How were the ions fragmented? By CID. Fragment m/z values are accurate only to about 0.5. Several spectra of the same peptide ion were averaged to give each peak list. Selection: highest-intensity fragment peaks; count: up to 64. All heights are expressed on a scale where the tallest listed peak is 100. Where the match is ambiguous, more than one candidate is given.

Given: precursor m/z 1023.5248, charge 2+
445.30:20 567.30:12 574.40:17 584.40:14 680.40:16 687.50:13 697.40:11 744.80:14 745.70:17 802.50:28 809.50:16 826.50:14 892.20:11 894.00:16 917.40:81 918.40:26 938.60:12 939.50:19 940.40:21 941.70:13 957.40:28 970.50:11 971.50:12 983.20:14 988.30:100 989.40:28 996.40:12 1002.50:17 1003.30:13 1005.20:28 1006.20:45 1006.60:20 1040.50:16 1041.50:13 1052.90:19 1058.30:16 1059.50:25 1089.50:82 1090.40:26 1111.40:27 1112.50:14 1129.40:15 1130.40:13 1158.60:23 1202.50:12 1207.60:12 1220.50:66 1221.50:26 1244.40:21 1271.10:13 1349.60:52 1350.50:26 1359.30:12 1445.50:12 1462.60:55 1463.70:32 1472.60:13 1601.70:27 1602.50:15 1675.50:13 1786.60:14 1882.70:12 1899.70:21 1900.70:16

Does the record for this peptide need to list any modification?
Negative.

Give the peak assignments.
{"y_4+": 445.30, "y_7+": 802.50, "y_8+": 917.40, "y_9+": 988.30, "y_10+": 1089.50, "y_11+": 1220.50, "y_12+": 1349.60, "y_13+": 1462.60, "b_6+": 584.40, "b_7+": 697.40, "b_8+": 826.50, "b_9+": 957.40, "b_11+": 1129.40, "b_12+": 1244.40, "b_14+": 1472.60, "b_15+": 1601.70, "y_11-H2O+": 1202.50, "b_6-NH3+": 567.30, "b_7-NH3+": 680.40, "b_8-NH3+": 809.50, "b_9-H2O+": 939.50, "b_9-NH3+": 940.40, "b_10-H2O+": 1040.50, "y_8+ iso1": 918.40, "y_9+ iso1": 989.40, "y_10+ iso1": 1090.40, "b_11+ iso1": 1130.40, "y_11+ iso1": 1221.50, "y_12+ iso1": 1350.50, "y_13+ iso1": 1463.70, "b_15+ iso1": 1602.50}

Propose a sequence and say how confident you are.
GVTLNVLEMTADDLENALK
Assignment confidence: near certain

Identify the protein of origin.
UDP-glucuronosyltransferase 1A7 (Ugt1a7, Q64633), residues 408 to 426; number of other genes with the same peptide: 6.